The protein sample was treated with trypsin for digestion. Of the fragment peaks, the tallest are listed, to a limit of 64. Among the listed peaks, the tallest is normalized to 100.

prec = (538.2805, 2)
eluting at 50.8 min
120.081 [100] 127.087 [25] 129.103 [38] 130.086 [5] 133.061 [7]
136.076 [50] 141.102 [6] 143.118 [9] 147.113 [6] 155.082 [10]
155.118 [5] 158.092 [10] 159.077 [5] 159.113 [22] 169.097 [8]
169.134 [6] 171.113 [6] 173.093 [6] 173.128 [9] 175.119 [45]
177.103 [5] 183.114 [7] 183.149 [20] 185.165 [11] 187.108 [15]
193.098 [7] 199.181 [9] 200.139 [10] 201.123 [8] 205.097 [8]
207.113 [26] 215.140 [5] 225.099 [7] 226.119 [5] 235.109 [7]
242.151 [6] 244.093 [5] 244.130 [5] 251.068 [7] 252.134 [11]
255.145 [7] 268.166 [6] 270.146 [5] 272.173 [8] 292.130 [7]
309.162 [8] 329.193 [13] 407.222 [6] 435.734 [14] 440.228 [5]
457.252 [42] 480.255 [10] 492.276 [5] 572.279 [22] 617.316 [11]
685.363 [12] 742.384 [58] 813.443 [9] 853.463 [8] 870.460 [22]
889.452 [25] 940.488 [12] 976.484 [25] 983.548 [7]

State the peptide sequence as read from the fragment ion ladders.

The precursor sits at m/z 538.2805 with charge 2+, so the neutral mass is 1074.546 Da.

y series | from C-terminus | start H2O + H+ (19.018):
y1 175.119: +156.101 = R
y2 272.173: +97.054 = P
y3 329.193: +57.020 = G
y4 457.252: +128.059 = Q
y5 572.279: +115.027 = D
y6 685.363: +113.084 = L/I
y7 742.384: +57.021 = G
y8 889.452: +147.068 = F
y9 976.484: +87.032 = S
MH+ exceeds the last y ion by 99.07, corresponding to V

Matched peptide: VSFGLDQGPR. Calculated mass: 1074.546 Da. The steps do not tell L from I, so the letters chosen there are not shown by the ladders.

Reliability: high, 99%
Matched peaks: 120.08 immonium F, 127.09 internal GP-28, 143.12 internal GL-28, 155.08 internal GP, 158.09 y1-17, 159.11 a2, 169.10 b2-18, 171.11 internal GL, 175.12 y1, 177.10 internal FG-28, 187.11 b2, 205.10 internal FG, 207.11 internal SF-28, 235.11 internal SF, 244.09 internal DQ, 255.15 y2-17, 272.17 y2, 292.13 internal SFG, 329.19 y3, 440.23 y4-17, 457.25 y4, 572.28 y5, 685.36 y6, 742.38 y7, 889.45 y8, 976.48 y9